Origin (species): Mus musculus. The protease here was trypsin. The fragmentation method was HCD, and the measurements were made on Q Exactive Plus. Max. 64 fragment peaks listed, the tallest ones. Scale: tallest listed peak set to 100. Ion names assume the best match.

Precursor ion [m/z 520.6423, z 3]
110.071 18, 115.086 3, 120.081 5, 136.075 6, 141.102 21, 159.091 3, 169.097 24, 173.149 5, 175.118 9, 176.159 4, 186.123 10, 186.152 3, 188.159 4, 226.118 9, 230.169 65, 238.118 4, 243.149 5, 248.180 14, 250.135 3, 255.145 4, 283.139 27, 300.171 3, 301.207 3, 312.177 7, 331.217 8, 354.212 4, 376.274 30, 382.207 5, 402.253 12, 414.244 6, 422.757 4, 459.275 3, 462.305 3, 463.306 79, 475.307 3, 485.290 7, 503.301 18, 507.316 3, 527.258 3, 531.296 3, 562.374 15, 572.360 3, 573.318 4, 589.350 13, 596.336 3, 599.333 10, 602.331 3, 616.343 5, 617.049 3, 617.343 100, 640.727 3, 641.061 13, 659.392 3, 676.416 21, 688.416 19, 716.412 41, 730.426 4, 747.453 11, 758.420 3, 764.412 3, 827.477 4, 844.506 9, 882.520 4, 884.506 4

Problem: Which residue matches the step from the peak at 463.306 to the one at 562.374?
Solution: The gap equals 99.068 and corresponds to valine (V), which has a residue mass of 99.068.

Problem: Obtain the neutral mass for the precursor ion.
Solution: Neutral mass: 1558.905 Da; formula: (m/z − 1.00728) × 3.

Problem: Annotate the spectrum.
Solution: 376.274 y1+, 463.306 y2+, 562.374 y3+, 676.416 y4+, 747.453 y5+, 844.506 y6+, 422.757 y6++, 331.217 b1+, 402.253 b2+, 503.301 b3+, 617.343 b4+, 716.412 b5+, 884.506 b7+, 659.392 y4-NH3+, 730.426 y5-NH3+, 827.477 y6-NH3+, 414.244 y6-NH3++, 485.290 b3-H2O+, 599.333 b4-H2O+, 475.307 a3+, 589.350 a4+, 688.416 a5+, 141.102 internal-PA-CO, 169.097 internal-PA, 283.139 internal-PAN, 382.207 internal-NVPA, 230.169 tag ion

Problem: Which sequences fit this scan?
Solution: [TMT6plex]-TATNVPANVSK[TMT6plex], 99%

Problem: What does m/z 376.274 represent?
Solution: What appears at m/z 376.274 is y1+, namely the last residue (K), charge 1+.

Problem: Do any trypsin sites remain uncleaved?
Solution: No missed cleavages.